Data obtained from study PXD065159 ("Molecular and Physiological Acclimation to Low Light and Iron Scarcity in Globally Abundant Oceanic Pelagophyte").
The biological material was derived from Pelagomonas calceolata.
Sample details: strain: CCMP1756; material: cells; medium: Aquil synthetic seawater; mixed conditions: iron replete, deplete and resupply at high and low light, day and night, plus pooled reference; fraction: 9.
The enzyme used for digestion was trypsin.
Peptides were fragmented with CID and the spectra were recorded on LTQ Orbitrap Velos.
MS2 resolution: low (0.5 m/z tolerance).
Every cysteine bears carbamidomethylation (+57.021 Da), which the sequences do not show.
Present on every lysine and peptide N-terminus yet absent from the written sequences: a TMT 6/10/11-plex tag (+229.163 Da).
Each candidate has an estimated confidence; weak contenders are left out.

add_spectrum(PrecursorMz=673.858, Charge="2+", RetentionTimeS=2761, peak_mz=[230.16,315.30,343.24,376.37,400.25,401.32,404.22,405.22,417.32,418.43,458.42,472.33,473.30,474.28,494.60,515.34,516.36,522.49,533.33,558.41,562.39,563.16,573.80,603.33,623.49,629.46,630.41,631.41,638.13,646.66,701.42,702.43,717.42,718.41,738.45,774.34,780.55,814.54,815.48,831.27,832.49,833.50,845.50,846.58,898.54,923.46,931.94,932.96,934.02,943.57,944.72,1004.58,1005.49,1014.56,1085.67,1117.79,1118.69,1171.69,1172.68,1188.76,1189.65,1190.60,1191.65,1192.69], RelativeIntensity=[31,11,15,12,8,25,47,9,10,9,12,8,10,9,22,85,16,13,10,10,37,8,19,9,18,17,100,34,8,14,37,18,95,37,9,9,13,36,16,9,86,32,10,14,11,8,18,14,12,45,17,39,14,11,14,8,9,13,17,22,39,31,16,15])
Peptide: IGDDALEAASR
Estimated confidence: 99%
Modifications: only the fixed ones; Matched intensity: 57%; Bond coverage: 10 of 10; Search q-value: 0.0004; Species: Pelagomonas calceolata; Order not shown by the fragments: none
Labelled peaks:
* 315.30 = a_1+
* 343.24 = b_1+
* 400.25 = b_2+
* 404.22 = y_4+
* 405.22 = y_4+ isotope
* 515.34 = b_3+
* 533.33 = y_5+
* 630.41 = b_4+
* 631.41 = b_4+ isotope
* 701.42 = b_5+
* 702.43 = b_5+ isotope
* 717.42 = y_7+
* 718.41 = y_7+ isotope
* 814.54 = b_6+
* 832.49 = y_8+
* 833.50 = y_8+ isotope
* 943.57 = b_7+
* 944.72 = b_7+ isotope
* 1004.58 = y_10+
* 1005.49 = y_10+ isotope
* 1014.56 = b_8+
* 1085.67 = b_9+
* 1172.68 = b_10+